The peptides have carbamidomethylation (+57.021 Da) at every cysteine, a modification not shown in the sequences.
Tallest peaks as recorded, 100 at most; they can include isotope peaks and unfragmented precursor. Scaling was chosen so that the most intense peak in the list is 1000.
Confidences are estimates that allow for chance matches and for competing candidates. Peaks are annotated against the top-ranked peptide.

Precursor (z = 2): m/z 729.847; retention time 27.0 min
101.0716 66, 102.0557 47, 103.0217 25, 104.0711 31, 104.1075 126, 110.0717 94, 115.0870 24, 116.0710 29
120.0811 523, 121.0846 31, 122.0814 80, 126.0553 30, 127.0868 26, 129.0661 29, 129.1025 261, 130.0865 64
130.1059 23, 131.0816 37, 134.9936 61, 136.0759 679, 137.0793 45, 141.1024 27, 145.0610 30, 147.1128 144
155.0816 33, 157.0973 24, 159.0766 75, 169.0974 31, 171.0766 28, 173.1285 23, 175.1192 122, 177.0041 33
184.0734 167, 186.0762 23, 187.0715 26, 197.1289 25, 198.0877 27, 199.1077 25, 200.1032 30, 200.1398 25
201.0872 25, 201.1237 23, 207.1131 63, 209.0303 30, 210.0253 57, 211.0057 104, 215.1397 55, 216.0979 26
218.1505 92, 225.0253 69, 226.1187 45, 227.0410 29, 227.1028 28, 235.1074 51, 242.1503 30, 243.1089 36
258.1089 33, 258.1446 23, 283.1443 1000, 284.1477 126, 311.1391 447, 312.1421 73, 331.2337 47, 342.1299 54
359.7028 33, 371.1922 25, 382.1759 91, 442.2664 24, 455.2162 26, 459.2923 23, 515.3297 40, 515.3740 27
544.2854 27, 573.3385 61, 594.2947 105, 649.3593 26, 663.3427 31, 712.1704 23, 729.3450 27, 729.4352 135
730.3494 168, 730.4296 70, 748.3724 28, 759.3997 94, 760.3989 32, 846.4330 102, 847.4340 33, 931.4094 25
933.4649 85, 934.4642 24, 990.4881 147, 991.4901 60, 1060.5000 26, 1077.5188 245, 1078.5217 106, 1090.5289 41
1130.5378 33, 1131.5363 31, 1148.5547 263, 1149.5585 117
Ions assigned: no assignments
Sequence: no reliable match
Measured neutral mass: 1457.679 Da

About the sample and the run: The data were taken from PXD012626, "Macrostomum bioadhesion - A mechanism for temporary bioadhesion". The biological source of the sample is Macrostomum lignano. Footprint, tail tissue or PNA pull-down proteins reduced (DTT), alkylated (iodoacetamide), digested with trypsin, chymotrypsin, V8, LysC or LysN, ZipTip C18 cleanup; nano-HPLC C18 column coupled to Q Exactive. Recorded for this sample: strain: DV1. Cleavage enzyme: trypsin. Mass spectrometer Q Exactive, fragmentation HCD.